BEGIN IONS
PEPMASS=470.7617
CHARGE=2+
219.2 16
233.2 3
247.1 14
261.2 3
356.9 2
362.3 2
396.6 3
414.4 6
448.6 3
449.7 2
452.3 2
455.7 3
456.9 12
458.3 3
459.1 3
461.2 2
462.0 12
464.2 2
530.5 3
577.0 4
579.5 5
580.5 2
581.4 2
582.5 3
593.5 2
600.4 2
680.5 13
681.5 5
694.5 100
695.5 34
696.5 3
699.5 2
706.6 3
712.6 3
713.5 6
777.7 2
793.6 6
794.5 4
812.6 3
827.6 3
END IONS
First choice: FVDYLGVK [very likely, 95%]
Modifications: none
Molecular formula: C46H69N9O12
Mass error: +2.4 ppm
Measured neutral mass: 939.509 Da
Assigned peaks: a2 (219.2) | b2 (247.1) | b3 (362.3) | precursor-H2O(2+) (462.0) | y5 (579.5) | y5 iso1 (580.5) | y6 (694.5) | y7 (793.6) | b7 (794.5)

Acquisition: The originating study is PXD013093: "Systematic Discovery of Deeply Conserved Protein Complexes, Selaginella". The sample was taken from Selaginella moellendorffii. The sample: run type: fraction series; material: green tissue; extract: native protein extract, size exclusion chromatography; fraction: SEC fraction 26. Proteins were cut into peptides with trypsin. The instrument used was Orbitrap Fusion Lumos. MS2 resolution: low (0.5 m/z tolerance).